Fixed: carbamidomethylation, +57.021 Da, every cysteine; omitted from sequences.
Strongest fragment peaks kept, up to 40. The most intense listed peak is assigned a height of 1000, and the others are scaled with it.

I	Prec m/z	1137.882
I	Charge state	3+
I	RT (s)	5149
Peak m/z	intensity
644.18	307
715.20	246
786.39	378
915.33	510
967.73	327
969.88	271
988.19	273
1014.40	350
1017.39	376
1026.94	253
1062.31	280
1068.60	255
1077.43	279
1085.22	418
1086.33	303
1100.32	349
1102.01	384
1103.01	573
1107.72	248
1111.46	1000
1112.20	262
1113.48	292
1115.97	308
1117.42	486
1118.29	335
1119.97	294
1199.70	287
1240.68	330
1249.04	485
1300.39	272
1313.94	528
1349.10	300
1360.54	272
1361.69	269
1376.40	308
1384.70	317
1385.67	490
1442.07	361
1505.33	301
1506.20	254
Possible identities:
1. RCPSGPGTFTFQTSQGNDIFQAVEAAIQQQK [fairly high]
PTMs: only the fixed ones | Elemental formula: C147H227N43O49S | Residues whose order the peaks leave open: R1-T8, F9-F11, Q12-T13, S14-D18, I27-Q28, Q29-K31
Peak identities:
644.18  y5
715.20  y6
786.39  y7
915.33  y8
969.88  b18(2+)
988.19  y18(2+)
1014.40  y9
1026.94  b19(2+)
1085.22  y10
1086.33  y10 iso1
1100.32  b20(2+)
1103.01  y20(2+)
1199.70  b22(2+)
1249.04  b23(2+)
1300.39  y23(2+)
1313.94  b24(2+)
1349.10  b25(2+)
1360.54  y12
1361.69  y12 iso1
1384.70  b26(2+)
1505.33  b28(2+)

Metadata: The digesting enzyme was trypsin. Fragmented using CID. Expect fragment mass errors of up to 0.5 m/z.